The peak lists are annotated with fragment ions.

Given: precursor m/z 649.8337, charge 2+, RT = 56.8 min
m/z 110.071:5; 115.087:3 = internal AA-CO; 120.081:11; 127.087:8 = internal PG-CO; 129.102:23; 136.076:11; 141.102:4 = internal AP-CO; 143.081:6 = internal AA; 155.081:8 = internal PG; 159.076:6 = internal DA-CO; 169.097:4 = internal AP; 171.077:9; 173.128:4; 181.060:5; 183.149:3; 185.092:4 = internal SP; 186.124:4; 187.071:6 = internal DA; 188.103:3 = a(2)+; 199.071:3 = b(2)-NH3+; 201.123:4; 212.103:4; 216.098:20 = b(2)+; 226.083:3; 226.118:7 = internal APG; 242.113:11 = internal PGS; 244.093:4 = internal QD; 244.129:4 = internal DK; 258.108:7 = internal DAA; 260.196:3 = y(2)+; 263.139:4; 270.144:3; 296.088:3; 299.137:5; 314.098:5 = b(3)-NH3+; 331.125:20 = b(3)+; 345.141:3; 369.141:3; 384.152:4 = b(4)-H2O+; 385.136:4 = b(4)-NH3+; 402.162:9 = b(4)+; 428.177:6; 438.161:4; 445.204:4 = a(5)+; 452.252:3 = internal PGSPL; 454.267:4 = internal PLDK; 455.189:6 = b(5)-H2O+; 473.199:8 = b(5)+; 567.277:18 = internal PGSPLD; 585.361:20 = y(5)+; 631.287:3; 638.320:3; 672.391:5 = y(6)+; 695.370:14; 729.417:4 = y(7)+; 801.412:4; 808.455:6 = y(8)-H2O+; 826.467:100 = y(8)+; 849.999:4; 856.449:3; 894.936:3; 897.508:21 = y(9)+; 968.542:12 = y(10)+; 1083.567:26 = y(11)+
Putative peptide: SQDAAPGSPLDKL (confident)
Modifications: none
Elemental formula: C55H91N15O21
Calculated monoisotopic mass: 1297.6514 Da
Matched intensity: 72%
Backbone bonds with an ion: 8 of 12
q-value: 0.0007
Neutral mass: 1297.653 Da
Stretches of unproven order: S1-Q2, P9-D11, K12-L13

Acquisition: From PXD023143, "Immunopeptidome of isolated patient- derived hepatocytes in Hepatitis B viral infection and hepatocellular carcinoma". The sample comes from Homo sapiens. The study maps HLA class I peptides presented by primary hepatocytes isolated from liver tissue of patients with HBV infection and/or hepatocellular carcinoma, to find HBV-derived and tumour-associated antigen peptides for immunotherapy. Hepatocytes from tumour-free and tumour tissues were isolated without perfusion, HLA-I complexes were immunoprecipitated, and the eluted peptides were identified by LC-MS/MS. Conditions of this sample: extract: HLA-I bound peptides (immunoprecipitation). The peptides were not produced by a protease digestion step. Measured on Orbitrap Fusion Lumos (HCD).